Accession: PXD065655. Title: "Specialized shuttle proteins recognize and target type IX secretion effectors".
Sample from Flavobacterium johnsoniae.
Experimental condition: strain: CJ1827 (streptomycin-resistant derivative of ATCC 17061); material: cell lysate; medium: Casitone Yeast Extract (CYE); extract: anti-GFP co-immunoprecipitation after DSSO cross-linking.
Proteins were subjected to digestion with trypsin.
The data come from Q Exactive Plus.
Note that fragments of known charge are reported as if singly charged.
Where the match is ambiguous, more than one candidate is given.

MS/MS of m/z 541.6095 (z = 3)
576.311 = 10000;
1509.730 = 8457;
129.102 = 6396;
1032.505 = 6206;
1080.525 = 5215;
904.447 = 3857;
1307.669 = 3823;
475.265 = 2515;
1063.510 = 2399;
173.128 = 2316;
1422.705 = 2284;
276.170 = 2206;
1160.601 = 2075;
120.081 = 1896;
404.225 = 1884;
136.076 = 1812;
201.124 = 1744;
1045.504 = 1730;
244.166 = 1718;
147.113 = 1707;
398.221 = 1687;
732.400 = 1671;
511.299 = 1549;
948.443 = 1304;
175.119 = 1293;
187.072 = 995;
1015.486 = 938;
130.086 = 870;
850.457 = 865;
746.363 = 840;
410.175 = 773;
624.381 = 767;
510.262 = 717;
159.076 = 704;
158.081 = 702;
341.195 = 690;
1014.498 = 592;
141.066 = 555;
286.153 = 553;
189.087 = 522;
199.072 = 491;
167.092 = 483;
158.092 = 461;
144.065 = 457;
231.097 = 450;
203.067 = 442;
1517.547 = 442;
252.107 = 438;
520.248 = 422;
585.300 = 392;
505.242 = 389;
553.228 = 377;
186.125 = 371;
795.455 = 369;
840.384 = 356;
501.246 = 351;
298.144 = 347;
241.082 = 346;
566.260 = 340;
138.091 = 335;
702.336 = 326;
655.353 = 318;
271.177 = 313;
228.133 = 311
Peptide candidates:
- ISDFKQD(+57.02)GVTAQTR (confidence 0.90)
Mods: carbamidomethylation on D7; Molecular formula: C68H111N21O25; Calculated mass: 1621.8060 Da; Error: +0.4 ppm; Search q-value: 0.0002; Source protein: Peptidase family M1 (SAMN05444388_101750, A0A1M5H924); Protein positions: 136-149; Organism: Flavobacterium johnsoniae; Order not shown by the fragments: none
Matched peaks:
175.119,y1
276.170,y2
404.225,y3
475.265,y4
576.311,y5
732.400,y7
904.447,y8
1032.505,y9
1160.601,y10
1307.669,y11
1422.705,y12
1509.730,y13
201.124,b2
948.443,b8
158.092,y1-NH3
1014.498,y9-H2O
1015.486,y9-NH3
746.363,y13-H2O 2+
173.128,a2
203.067,SD internal
120.081,Imm-F